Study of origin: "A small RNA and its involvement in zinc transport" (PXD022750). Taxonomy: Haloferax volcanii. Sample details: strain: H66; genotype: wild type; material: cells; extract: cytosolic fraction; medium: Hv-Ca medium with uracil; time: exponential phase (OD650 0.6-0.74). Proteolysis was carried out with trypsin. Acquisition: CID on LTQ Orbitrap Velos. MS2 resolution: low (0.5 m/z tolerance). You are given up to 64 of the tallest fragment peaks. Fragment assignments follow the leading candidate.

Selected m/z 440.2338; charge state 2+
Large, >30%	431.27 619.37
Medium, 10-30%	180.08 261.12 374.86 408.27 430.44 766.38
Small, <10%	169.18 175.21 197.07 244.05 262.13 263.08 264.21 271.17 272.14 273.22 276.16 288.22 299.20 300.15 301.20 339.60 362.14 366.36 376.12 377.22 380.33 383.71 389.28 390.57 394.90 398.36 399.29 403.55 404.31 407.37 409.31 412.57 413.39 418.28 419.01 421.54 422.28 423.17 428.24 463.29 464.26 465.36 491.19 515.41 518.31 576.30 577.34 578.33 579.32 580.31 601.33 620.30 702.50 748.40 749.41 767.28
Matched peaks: b2 261.12, y2 276.16, b3 362.14, y6-18^2 374.86, y6^2 383.71, y3 389.28, precursor-18^2 431.27, y4 518.31, y5-18 601.33, y5 619.37, y5 13C 620.30, y6-18 748.40, y6 766.38, y6 13C 767.28
Match: IM(+15.99)TELTR 0.99
Molecular formula: C36H66N10O13S | Taxon: Haloferax volcanii | Precursor neutral mass: 878.453 Da | Residues the ladder does not order: T6-R7